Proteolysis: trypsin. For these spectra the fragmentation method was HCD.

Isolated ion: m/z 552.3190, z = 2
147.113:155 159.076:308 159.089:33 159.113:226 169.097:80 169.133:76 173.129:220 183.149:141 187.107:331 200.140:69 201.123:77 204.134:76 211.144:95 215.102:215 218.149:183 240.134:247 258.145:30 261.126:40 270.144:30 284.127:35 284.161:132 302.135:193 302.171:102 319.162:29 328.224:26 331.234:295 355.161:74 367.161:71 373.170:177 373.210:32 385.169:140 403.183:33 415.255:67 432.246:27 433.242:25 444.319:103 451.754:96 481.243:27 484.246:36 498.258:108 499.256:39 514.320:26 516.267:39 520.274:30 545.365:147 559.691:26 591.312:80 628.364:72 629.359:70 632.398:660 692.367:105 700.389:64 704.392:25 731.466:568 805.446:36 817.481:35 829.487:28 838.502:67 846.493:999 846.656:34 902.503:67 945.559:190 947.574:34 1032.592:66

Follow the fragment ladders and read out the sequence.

The 2+ precursor ion, m/z 552.3190, has neutral mass 1102.623 Da.

Start at 19.018 (water plus a proton) and follow the y series from the C-terminus:
y1 147.113: +128.095 = K
y2 218.149: +71.036 = A
y3 331.234: +113.085 = L/I
y4 444.319: +113.085 = L/I
y5 545.365: +101.046 = T
y6 632.398: +87.033 = S
y7 731.466: +99.068 = V
y8 846.493: +115.027 = D
y9 945.559: +99.066 = V
y10 1032.592: +87.033 = S
Mass difference, last y ion to MH+: 71.04 = A

The b-ion series, read from the N-terminus, with a start of 1.007 (one proton):
b2 159.076: +158.069 = a gap that fits A + S, or G + T (order open)
b3 258.145: +99.069 = V
b4 373.170: +115.025 = D

The matching peptide is ASVDVSTILAK; 1102.623 Da is its calculated mass. Telling L from I takes more than these masses.

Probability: 0.99
Assigned peaks:
ion	m/z
y(1)	147.113
y(2)	218.149
y(3)	331.234
y(4)	444.319
y(5)	545.365
y(6)	632.398
y(7)	731.466
y(8)	846.493
y(9)	945.559
y(10)	1032.592
b(2)	159.076
b(3)	258.145
b(4)	373.170
y(2)-H2O	200.140
y(2)-NH3	201.123
b(3)-H2O	240.134
b(4)-H2O	355.161
int(SV-CO)	159.113
int(SV-H2O)	169.097
int(SV)	187.107
int(VD)	215.102
int(STI-H2O)	284.161
int(SVD)	302.135
int(STI)	302.171
int(TIL)	328.224
int(DVST)	403.183
int(STIL)	415.255